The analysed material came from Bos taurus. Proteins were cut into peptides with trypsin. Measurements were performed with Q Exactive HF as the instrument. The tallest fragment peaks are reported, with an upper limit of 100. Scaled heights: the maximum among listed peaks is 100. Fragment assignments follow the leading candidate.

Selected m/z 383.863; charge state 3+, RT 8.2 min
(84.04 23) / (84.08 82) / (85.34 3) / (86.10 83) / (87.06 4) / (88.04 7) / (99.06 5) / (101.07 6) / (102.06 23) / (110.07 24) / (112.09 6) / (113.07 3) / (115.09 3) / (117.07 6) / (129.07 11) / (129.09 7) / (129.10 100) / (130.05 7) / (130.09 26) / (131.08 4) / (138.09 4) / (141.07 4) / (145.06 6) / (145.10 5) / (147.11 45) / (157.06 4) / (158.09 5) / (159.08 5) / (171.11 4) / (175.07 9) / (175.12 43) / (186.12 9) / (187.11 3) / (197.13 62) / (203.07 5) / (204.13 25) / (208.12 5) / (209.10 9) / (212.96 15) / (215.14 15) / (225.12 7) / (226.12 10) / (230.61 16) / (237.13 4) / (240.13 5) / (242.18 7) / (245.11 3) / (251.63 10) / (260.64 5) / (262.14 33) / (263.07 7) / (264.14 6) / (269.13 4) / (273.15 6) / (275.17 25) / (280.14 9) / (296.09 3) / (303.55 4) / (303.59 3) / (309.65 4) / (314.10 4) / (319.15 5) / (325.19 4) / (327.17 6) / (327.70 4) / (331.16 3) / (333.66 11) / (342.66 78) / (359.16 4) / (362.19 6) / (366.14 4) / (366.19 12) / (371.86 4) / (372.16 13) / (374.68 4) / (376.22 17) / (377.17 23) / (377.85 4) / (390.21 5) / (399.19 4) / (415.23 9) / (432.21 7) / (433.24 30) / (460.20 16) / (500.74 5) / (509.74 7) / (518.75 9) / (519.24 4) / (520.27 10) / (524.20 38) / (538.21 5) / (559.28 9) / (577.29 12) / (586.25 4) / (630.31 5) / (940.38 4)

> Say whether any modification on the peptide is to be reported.
The answer is no.

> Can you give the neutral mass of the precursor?
1148.567 Da, i.e. (m/z − 1.00728) × 3.

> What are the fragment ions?
129.10	y1-H2O
86.10	immonium L/I
84.08	immonium K-NH3
147.11	y1
433.24	y5
130.09	y1-NH3
204.13	y2
275.17	y3
102.06	immonium E
84.04	immonium E-H2O
376.22	y4
577.29	y7
520.27	y6
251.63	y6-H2O^2
186.12	y2-H2O
559.28	y7-H2O
518.75	y11^2
415.23	y5-H2O
280.14	y7-H2O^2
509.74	y11-H2O^2
242.18	b2
88.04	immonium D
630.31	b6
260.64	y6^2
208.12	y5-H2O^2
138.09	y3^2
377.85	parent-H2O^3
331.16	int KDS
187.11	y2-NH3

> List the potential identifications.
{"LKDSEGSGTAGK": 0.99}

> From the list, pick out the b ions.
b2 and b6.